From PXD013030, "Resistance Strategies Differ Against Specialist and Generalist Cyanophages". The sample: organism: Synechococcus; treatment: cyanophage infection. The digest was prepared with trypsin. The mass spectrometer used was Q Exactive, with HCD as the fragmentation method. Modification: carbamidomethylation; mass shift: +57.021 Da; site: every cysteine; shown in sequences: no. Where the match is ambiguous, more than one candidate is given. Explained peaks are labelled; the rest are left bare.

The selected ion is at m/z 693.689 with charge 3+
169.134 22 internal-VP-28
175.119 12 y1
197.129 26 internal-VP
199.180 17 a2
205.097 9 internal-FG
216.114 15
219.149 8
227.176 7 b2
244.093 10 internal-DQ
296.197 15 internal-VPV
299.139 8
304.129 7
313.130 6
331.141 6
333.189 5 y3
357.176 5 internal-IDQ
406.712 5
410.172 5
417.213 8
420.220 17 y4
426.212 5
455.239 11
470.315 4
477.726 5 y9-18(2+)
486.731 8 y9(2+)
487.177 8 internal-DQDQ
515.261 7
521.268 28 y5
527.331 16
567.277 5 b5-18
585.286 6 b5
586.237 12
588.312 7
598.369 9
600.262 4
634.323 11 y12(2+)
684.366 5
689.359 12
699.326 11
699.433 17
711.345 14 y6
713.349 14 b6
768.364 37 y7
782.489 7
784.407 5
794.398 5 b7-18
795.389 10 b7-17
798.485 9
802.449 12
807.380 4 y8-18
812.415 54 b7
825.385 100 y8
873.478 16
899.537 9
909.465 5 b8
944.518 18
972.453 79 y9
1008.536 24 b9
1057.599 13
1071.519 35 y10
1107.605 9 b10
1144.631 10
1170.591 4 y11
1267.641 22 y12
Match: LIDQDQVPVVFGGW[Trp->Kynurenin]TSASR
How sure: fairly confident, 90%
Chemical formula: C92H143N25O30; Calculated monoisotopic mass: 2078.0433 Da; Share of listed intensity explained: 69%; Backbone bonds with an ion: 14 of 18; Precursor neutral mass: 2078.045 Da